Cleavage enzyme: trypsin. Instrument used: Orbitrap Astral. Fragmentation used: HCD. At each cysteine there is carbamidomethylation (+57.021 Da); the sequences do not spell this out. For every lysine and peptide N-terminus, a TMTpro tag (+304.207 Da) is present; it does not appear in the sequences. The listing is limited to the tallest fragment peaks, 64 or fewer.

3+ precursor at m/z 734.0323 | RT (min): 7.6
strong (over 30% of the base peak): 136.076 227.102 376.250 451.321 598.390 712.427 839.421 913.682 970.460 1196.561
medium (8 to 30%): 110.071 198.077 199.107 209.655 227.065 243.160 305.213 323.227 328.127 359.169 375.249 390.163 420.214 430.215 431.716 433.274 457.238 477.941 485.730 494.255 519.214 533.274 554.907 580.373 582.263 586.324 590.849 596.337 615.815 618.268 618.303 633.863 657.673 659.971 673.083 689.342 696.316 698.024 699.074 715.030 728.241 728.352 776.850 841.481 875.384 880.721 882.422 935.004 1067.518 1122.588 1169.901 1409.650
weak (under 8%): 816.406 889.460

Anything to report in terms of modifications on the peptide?
No modification to report.

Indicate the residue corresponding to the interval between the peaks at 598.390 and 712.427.
The distance between the peaks is 114.037, which fits the residue mass of asparagine (N), 114.043.

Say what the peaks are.
451.321 -> y1 +K, 598.390 -> y2 +F, 712.427 -> y3 +N, 841.481 -> y4 +E, 615.815 -> y7++ +PEY, 376.250 -> b1 +A, 433.274 -> b2 +G, 596.337 -> b3 +Y, 839.421 -> b5 +QD, 970.460 -> b6 +M, 1067.518 -> b7 +P, 1196.561 -> b8 +E, 494.255 -> y5-NH3++, 728.352 -> parent-NH3+++, 199.107 -> PE-CO internal, 227.102 -> PE internal, 136.076 -> imm. Y, 305.213 -> intact tag

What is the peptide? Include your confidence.
AGYQDMPEYENFK
Confidence: very high

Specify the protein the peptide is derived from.
Protein transport protein Sec23B (SEC23B, Q15437), residues 672 to 684.

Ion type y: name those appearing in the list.
y1, y2, y3, y4 and y7.

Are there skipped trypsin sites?
It has none.